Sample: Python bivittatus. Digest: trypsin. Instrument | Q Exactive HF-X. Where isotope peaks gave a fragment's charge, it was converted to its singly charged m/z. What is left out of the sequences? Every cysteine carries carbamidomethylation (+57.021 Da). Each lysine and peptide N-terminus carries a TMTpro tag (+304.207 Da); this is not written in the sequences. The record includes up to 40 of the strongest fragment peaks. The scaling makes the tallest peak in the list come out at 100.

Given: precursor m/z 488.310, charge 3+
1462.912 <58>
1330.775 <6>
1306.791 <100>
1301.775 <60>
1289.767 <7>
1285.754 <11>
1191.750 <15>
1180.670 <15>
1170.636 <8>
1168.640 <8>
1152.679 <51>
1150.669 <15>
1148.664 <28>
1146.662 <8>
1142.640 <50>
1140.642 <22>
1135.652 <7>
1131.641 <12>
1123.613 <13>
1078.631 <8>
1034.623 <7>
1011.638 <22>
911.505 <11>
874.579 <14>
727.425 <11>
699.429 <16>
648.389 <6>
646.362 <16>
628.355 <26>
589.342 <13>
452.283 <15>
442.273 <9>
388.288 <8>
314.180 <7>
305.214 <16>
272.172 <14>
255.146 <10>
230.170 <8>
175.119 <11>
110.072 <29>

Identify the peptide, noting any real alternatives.
FHGLKPR
Posterior probability: 0.99

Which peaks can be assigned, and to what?
parent: 1462.912
imm H: 110.072
b3-H2O: 628.355
y6: 1011.638
whole tag: 305.214
b3: 646.362
b1: 452.283
b5: 1191.750
y2: 272.172
y5: 874.579
b2: 589.342
y1: 175.119
y2-NH3: 255.146